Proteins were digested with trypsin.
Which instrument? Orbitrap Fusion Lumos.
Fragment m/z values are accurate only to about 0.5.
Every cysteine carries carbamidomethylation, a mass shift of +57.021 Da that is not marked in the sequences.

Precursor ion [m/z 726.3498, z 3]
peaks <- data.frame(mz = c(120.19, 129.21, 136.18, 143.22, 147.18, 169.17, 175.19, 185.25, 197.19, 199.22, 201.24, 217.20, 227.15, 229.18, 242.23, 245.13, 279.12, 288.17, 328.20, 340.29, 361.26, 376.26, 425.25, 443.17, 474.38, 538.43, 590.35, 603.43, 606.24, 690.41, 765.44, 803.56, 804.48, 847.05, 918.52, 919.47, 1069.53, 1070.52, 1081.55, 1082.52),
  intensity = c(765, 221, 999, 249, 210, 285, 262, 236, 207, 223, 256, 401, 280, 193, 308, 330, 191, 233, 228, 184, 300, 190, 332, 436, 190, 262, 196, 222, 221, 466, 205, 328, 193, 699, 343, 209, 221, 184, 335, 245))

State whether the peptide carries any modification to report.
None to report.

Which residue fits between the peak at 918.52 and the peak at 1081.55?
The gap comes to 163.03. The residue that fits is tyrosine (Y), residue mass 163.06.

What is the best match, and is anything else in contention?
#1 LMYPDDDFVYDLSEITLK [99%]

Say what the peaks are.
147.18 is y1 | 361.26 is y3 | 474.38 is y4 | 603.43 is y5 | 690.41 is y6 | 803.56 is y7 | 918.52 is y8 | 1081.55 is y9 | 245.13 is b2 | 242.23 is y2-H2O | 227.15 is b2-H2O | 217.20 is a2 | 120.19 is immonium F | 136.18 is immonium Y | 804.48 is y7 iso1 | 919.47 is y8 iso1 | 1082.52 is y9 iso1

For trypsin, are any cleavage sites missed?
No site was missed.

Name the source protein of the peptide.
Uncharacterized protein (SPN3US_0114, G5DEK7), residues 104 to 121.

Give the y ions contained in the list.
y1, y3, y4, y5, y6, y7, y8 and y9.